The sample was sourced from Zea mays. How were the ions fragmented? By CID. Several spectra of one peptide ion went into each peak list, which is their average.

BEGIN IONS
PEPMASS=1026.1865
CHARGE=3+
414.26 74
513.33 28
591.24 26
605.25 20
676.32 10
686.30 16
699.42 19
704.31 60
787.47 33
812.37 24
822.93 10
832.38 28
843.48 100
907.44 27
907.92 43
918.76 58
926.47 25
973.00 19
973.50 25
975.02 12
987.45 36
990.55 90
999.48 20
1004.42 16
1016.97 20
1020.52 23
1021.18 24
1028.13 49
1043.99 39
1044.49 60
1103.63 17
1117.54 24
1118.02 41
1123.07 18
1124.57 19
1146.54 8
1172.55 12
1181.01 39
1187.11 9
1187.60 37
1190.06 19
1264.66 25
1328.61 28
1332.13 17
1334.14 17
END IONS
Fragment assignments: y4 414.26; y5 513.33; y7 699.42; y9 843.48; y10 990.55; y11 1103.63; y18²⁺ 973.00; y21²⁺ 1123.07; y23²⁺ 1187.11; b6 591.24; b7 704.31; b9 832.38; b11 1004.42; b18²⁺ 907.44; b19²⁺ 987.45; b20²⁺ 1043.99; b26²⁺ 1332.13; b7-H2O 686.30; b23-NH3²⁺ 1181.01; a7 676.32; precursor-NH3³⁺ 1020.52; b18²⁺+i 907.92; y18²⁺+i 973.50; b20²⁺+i 1044.49
Ranked matches:
* GVDDGFLGAGDKPGLDIWC[Carbamidomethyl]IFGSSVVPVAK: 90%
Modified residues: carbamidomethylation on C19
Calculated mass: 3075.5376 Da
Matched intensity: 62%
Residues the ladder does not order: G1-F6, G8-A9, G10-D11, P13-W18, G22-S23, S24-V25, P27-K30